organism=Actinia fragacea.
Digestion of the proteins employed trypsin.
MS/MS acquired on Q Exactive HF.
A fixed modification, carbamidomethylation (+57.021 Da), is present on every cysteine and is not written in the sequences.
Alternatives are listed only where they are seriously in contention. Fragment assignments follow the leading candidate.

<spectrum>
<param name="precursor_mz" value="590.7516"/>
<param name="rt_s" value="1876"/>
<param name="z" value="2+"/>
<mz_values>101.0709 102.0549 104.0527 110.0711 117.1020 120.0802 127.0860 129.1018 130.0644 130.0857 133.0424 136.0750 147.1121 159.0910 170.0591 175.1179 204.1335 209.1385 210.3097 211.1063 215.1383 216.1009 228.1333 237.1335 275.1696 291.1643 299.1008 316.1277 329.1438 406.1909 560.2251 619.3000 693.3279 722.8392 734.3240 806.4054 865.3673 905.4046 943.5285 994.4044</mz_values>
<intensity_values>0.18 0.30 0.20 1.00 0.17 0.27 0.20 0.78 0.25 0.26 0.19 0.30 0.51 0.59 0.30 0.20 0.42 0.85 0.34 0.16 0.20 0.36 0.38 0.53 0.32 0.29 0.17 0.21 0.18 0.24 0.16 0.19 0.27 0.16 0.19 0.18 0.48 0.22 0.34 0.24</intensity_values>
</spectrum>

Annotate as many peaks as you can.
{"147.1121": "y1 +K", "204.1335": "y2 +G", "291.1643": "y3 +S", "406.1909": "y4 +D", "619.3000": "y6 +NV", "734.3240": "y7 +D", "865.3673": "y8 +M", "994.4044": "y9 +E", "316.1277": "b2 +WE", "129.1018": "y1-H2O", "130.0857": "y1-NH3", "329.1438": "internal DNV", "102.0549": "imm E", "104.0527": "imm M", "159.0910": "imm W"}

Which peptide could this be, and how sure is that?
WEMDNVDSGK (0.99)

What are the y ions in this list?
y1, y2, y3, y4, y6, y7, y8 and y9.